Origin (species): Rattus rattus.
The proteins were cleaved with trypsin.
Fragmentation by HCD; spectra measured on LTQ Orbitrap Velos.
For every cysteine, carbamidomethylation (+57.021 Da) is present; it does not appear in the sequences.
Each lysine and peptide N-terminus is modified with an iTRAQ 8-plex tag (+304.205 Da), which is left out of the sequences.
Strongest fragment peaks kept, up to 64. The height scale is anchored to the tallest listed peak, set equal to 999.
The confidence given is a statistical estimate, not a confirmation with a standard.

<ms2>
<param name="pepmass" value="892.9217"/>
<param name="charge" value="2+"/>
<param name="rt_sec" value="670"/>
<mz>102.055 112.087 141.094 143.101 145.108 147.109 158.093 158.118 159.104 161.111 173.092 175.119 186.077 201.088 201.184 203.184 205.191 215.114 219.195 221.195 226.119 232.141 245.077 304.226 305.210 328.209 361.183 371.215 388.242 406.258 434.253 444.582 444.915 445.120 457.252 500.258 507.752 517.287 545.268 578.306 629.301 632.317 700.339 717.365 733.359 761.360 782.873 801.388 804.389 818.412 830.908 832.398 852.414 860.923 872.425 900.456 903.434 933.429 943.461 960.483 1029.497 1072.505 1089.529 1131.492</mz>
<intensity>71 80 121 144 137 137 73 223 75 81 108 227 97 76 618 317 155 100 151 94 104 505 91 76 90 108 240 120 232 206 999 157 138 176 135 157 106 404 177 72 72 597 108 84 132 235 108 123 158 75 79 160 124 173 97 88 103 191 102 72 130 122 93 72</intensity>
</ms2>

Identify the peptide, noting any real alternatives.
1) EM(+15.99)DEAATAEERGR (confidence 99%)

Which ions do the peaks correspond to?
102.055 = E immonium | 112.087 = R-NH3 immonium | 158.093 = y1-NH3+ | 175.119 = y1+ | 215.114 = y2-NH3+ | 232.141 = y2+ | 305.210 = whole tag | 371.215 = y3-NH3+ | 388.242 = y3+ | 406.258 = a1+ | 434.253 = b1+ | 500.258 = y4-NH3+ | 517.287 = y4+ | 545.268 = y10++ | 629.301 = y5-NH3+ | 632.317 = b3-CH4SO+ | 700.339 = y6-NH3+ | 717.365 = y6+ | 761.360 = b4-CH4SO+ | 801.388 = y7-NH3+ | 818.412 = y7+ | 832.398 = b5-CH4SO+ | 860.923 = p-CH4SO++ | 872.425 = y8-NH3+ | 903.434 = b6-CH4SO+ | 943.461 = y9-NH3+ | 960.483 = y9+ | 1072.505 = y10-NH3+ | 1089.529 = y10+

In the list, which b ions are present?
b1.

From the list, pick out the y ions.
y1, y2, y3, y4, y6, y7, y9 and y10.

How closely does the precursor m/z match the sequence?
The m/z calculates to 892.9229, so the error is -1.4 ppm.